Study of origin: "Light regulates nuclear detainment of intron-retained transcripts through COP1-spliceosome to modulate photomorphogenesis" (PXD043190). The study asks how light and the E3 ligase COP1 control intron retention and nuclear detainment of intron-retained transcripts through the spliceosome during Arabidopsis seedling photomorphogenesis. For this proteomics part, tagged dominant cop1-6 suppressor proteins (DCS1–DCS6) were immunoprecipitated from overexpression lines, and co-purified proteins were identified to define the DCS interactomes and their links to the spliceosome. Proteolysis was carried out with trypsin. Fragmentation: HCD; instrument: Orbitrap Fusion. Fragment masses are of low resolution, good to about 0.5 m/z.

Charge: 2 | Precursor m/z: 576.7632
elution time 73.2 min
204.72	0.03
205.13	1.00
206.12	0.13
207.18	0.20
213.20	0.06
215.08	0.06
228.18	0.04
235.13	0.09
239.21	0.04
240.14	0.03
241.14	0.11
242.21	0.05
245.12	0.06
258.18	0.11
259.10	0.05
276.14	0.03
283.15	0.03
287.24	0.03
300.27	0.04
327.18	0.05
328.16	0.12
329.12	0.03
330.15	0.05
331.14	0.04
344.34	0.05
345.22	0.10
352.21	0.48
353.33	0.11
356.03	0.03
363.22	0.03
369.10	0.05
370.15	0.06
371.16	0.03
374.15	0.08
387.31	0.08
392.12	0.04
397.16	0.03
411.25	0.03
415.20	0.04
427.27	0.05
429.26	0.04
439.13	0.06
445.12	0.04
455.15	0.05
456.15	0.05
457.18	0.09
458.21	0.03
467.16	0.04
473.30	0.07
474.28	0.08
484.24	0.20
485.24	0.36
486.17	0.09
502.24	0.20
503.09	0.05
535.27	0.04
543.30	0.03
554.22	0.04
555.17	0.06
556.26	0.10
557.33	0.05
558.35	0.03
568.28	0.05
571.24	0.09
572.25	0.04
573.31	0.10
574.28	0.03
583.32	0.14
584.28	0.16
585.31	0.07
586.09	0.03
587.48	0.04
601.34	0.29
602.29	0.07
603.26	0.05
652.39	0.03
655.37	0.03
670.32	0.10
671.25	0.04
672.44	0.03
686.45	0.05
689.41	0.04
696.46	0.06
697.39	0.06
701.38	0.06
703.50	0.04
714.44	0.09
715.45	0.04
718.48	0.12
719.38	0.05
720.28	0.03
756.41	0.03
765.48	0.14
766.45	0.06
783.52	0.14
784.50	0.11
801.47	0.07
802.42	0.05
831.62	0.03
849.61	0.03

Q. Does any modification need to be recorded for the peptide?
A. Nope.

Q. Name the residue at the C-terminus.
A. W, that is, tryptophan.

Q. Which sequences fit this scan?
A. QEEDVLSFW
Reliability: secure, 99%

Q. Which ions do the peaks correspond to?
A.
m/z 205.13: y1
m/z 352.21: y2
m/z 258.18: b2
m/z 387.31: b3
m/z 502.24: b4
m/z 601.34: b5
m/z 714.44: b6
m/z 801.47: b7
m/z 241.14: b2-NH3
m/z 370.15: b3-NH3
m/z 484.24: b4-H2O
m/z 485.24: b4-NH3
m/z 583.32: b5-H2O
m/z 584.28: b5-NH3
m/z 696.46: b6-H2O
m/z 697.39: b6-NH3
m/z 474.28: a4
m/z 573.31: a5
m/z 353.33: y2 isotope
m/z 486.17: b4-NH3 isotope
m/z 503.09: b4 isotope
m/z 585.31: b5-NH3 isotope
m/z 602.29: b5 isotope
m/z 715.45: b6 isotope

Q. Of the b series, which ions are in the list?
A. b2, b3, b4, b5, b6 and b7.

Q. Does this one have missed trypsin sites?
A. None were missed.

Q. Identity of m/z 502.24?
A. The identity of the m/z 502.24 peak is b4: the first 4 residues (QEED), charge 1+.

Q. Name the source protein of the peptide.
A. Isoleucine--tRNA ligase, cytoplasmic (At4g10320, F4JLM5), residues 15 to 23 (shared; other genes: 4).